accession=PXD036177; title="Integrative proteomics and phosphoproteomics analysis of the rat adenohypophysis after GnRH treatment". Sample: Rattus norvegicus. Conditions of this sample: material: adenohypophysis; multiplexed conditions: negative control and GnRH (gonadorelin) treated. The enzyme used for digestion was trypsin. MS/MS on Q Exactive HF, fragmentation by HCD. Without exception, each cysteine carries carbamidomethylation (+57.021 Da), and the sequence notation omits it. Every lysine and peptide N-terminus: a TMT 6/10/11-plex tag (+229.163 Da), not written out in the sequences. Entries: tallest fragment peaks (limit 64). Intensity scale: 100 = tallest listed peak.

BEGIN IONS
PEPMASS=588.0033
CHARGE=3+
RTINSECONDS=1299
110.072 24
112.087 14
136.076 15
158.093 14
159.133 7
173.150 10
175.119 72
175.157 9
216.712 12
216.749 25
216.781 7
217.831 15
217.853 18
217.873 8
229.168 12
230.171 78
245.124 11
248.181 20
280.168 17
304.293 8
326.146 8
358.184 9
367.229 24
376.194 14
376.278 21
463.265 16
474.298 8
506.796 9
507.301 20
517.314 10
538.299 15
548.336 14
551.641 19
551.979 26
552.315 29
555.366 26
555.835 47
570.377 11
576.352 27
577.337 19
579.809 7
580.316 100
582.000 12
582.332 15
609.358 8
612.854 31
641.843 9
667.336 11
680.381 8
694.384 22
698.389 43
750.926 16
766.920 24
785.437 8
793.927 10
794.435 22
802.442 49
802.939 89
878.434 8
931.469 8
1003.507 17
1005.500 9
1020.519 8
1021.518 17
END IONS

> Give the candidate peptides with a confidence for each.
- HLEKEEYISR 0.99

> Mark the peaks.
{"imm(H)": 110.072, "imm(R-NH3)": 112.087, "imm(Y)": 136.076, "y_1-NH3": 158.093, "y_1": 175.119, "tag ion": 230.171, "y_2-NH3": 245.124, "b_1": 367.229, "y_4": 538.299, "b_5^2+": 548.336, "prec-H2O^3+": 582.000, "prec-NH3^3+": 582.332, "b_3": 609.358, "b_6^2+": 612.854, "y_8^2+": 641.843, "y_5": 667.336, "b_7^2+": 694.384, "y_9^2+": 698.389, "b_8^2+": 750.926, "b_9-H2O^2+": 785.437, "b_9^2+": 794.435}

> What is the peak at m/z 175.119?
You are looking at y_1 at m/z 175.119, which corresponds to the last residue (R), charge 1+.

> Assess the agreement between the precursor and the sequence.
The error is +3.1 ppm, given a calculated m/z of 588.0015.

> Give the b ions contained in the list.
b1, b3, b5, b6, b7, b8 and b9.